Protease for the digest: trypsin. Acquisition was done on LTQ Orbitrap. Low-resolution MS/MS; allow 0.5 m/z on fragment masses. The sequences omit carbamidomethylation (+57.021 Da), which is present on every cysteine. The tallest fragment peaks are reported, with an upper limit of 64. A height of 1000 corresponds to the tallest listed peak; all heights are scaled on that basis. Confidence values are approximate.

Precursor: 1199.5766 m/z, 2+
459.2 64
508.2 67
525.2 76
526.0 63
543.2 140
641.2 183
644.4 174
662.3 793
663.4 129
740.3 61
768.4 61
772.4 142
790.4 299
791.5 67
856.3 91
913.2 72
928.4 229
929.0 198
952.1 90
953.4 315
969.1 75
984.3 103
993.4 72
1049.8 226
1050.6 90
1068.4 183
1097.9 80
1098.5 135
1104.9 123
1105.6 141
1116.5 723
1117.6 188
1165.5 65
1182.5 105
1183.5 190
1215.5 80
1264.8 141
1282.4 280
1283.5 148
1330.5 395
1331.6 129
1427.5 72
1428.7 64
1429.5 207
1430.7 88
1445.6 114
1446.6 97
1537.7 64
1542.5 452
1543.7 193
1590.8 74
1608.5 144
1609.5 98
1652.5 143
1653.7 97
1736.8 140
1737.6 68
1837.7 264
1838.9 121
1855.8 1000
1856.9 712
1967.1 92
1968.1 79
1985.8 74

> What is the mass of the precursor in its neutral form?
Subtract 1.00728 from the m/z and multiply the result by 2: 2397.139 Da.

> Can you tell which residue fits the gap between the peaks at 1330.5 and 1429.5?
Peak-to-peak difference 99.0; matches valine (V), residue mass 99.1.

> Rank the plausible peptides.
TAQLEPTDLVDVYYKPMDDGK - 99%

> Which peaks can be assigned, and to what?
662.3  y6
790.4  y7
953.4  y8
1116.5  y9
1215.5  y10
1330.5  y11
1429.5  y12
1542.5  y13
1855.8  y16
928.4  y16(2+)
993.4  y17(2+)
1049.8  y18(2+)
543.2  b5
856.3  b8
1068.4  b10
1183.5  b11
1282.4  b12
1445.6  b13
1608.5  b14
1736.8  b15
1837.7  y16-H2O
525.2  b5-H2O
1165.5  b11-H2O
1264.8  b12-H2O
1427.5  b13-H2O
1590.8  b14-H2O
1098.5  y9-H2O or b19(2+)
663.4  y6 isotope
791.5  y7 isotope
1117.6  y9 isotope
1283.5  b12 isotope
1331.6  y11 isotope
1430.7  y12 isotope
1446.6  b13 isotope
1543.7  y13 isotope
1609.5  b14 isotope
1737.6  b15 isotope
1838.9  y16-H2O isotope
1856.9  y16 isotope

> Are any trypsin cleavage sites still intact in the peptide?
Zero missed sites.

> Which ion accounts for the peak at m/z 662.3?
The ion y6 accounts for m/z 662.3: the last 6 residues (PMDDGK), charge 1+.

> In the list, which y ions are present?
y6, y7, y8, y9, y10, y11, y12, y13, y16, y17 and y18.